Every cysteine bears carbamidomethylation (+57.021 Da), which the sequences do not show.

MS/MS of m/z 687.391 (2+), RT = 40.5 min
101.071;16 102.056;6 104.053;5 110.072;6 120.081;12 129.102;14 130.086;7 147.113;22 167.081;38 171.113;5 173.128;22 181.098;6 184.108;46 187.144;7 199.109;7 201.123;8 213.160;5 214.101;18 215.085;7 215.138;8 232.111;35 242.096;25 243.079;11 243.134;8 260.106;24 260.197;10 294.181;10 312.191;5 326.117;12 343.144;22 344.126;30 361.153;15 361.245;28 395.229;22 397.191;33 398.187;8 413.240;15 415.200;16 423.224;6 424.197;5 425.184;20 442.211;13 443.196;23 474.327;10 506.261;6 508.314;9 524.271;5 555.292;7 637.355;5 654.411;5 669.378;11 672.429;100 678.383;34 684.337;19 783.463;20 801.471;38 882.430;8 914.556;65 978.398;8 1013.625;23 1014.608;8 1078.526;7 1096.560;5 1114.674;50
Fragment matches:
147.113: y1+
260.197: y2+
361.245: y3+
474.327: y4+
672.429: y6+
801.471: y7+
914.556: y8+
1013.625: y9+
1114.674: y10+
260.106: b2+
361.153: b3+
129.102: y1-H2O+
130.086: y1-NH3+
783.463: y7-H2O+
242.096: b2-H2O+
243.079: b2-NH3+
343.144: b3-H2O+
344.126: b3-NH3+
442.211: b4-H2O+
443.196: b4-NH3+
555.292: b5-H2O+
684.337: b6-H2O+
101.071: a1+
232.111: a2+
678.383: precursor-H2O++
171.113: internal-PT-CO
173.128: internal-TV-CO
181.098: internal-PT-H2O
187.144: internal-TI-CO
199.109: internal-PT
201.123: internal-TV
213.160: internal-VL
215.138: internal-TI
243.134: internal-LE
294.181: internal-PTI-H2O
312.191: internal-PTI
413.240: internal-PTIT
102.056: imm. E
104.053: imm. M
Interpretation: QMTVLEPTITIK
Conf.: 0.99
Molecular formula: C61H108N14O19S | Theoretical neutral mass: 1372.7636 Da | Share of listed intensity explained: 70% | Bonds covered: 9 of 11 | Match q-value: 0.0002 | Organism: Anaerostipes caccae | Measured neutral mass: 1372.767 Da | Order not shown by the fragments: Q1-M2, P7-T8

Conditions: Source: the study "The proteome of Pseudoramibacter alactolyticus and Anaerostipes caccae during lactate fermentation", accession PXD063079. Species in the dataset: Anaerostipes caccae and Pseudoramibacter alactolyticus. The sample: material: cells; time: mid-exponential phase. Proteins were proteolysed with trypsin. Instrument: Q Exactive (fragmentation by HCD).